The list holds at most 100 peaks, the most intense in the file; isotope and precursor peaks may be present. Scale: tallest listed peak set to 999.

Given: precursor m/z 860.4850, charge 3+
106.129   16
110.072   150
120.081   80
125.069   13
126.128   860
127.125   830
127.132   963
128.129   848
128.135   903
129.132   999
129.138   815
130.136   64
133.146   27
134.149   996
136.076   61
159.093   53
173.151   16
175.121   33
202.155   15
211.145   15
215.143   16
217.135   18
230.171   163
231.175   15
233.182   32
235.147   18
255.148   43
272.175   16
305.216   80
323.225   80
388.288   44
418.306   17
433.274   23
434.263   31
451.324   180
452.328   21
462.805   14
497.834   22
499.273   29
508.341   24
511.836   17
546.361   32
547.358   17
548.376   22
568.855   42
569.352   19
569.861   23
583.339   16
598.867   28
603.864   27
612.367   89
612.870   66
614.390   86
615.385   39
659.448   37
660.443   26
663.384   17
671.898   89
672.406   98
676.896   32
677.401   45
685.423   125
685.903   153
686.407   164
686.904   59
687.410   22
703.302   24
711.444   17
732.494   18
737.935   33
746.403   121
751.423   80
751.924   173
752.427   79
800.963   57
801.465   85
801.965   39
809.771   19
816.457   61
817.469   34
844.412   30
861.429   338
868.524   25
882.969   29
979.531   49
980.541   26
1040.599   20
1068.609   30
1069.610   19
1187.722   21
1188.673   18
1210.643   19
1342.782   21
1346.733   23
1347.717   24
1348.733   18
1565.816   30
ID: (tmtpro)-EK(tmtpro)GVNSFMVYMAYK(tmtpro), probability 0.99
Modified residues: a TMTpro tag on the N-terminus, a TMTpro tag on K2 and a TMTpro tag on K14; Molecular formula: C100[13C]21H190N20[15N]6O30S2; Calculated mass: 2578.4109 Da; Precursor mass error: +8.6 ppm; Matched intensity: 78%; Cleavages seen: 11 of 13; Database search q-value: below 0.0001; From protein: Dihydropyrimidinase-related protein 3 (Dpysl3, Q62188); Protein positions: 158-171; Species: Mus musculus; Neutral mass: 2578.433 Da; Order taken from the database: K2-V4
Fragment assignments:
* 129.13 = reporter ion
* 134.15 = reporter ion
* 127.13 = reporter ion
* 128.14 = reporter ion
* 126.13 = reporter ion
* 128.13 = reporter ion
* 127.13 = reporter ion
* 129.14 = reporter ion
* 451.32 = y1
* 686.41 = b7^2+ iso1
* 685.90 = b7^2+
* 685.42 = y3
* 612.37 = b6^2+
* 614.39 = y2
* 801.47 = b9^2+ iso1
* 305.22 = cleaved tag
* 751.42 = b8^2+
* 120.08 = imm F
* 612.87 = b6^2+ iso1
* 130.14 = reporter ion
* 136.08 = imm Y
* 816.46 = y4
* 686.90 = b7^2+ iso2
* 800.96 = b9^2+
* 979.53 = y5
* 677.40 = b7-17^2+
* 568.86 = b5^2+
* 801.97 = b9^2+ iso2
* 676.90 = b7-18^2+
* 434.26 = b1
* 603.86 = b6-17^2+
* 133.15 = reporter ion
* 980.54 = y5 iso1
* 687.41 = b7^2+ iso3
* 452.33 = y1 iso1
* 569.35 = b5^2+ iso1
* 511.84 = b4^2+

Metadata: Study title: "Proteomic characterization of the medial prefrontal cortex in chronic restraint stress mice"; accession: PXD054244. Sample species: Mus musculus. The sample: material: medial prefrontal cortex. Protein cleavage by trypsin. Mass spectrometer used: Orbitrap Fusion Lumos.